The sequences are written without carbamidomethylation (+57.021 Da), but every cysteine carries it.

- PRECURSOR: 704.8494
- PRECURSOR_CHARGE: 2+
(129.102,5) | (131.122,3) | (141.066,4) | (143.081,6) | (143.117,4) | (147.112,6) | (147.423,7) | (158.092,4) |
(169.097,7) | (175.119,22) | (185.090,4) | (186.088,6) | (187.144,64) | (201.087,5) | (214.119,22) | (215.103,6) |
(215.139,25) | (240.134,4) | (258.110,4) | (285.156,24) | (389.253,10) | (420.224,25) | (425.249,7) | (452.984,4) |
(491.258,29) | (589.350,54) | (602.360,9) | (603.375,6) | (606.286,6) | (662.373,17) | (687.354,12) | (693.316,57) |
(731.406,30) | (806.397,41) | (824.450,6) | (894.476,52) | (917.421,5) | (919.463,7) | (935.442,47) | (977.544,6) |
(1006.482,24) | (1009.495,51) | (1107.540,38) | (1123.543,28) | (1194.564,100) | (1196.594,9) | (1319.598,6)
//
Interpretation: TLSTAELSDAASSR (99%)
Formula: C56H97N17O25 | Calculated mass: 1407.6842 Da | Mass error: +0.1 ppm | Explained intensity: 55% | Cleavages seen: 10 of 13 | Stretches of unproven order: T1-L2, A11-S13
Fragment annotation: 1194.564 y_12+ | 187.144 a_2+ | 693.316 y_7+ | 935.442 y_9+ | 806.397 y_8+ | 1107.540 y_11+ | 491.258 y_5+ | 215.139 b_2+ | 420.224 y_4+ | 1006.482 y_10+ | 175.119 y_1+ | 606.286 y_6+ | 143.081 int(AA) | 201.087 int(AE) | 917.421 y_9-H2O+ | 258.110 int(DAA) | 158.092 y_1-NH3+

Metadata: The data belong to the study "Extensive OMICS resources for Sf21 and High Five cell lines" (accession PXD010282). The study covers Spodoptera frugiperda and Trichoplusia ni. Recorded for this sample: strain: High Five; material: cells; extract: tryptic peptides, high pH reversed-phase prefractionated; method: MaxQuant Andromeda peak list, HCD FTMS. The peptides result from digestion with trypsin. The software merged each recognised isotope cluster into one peak at charge 1.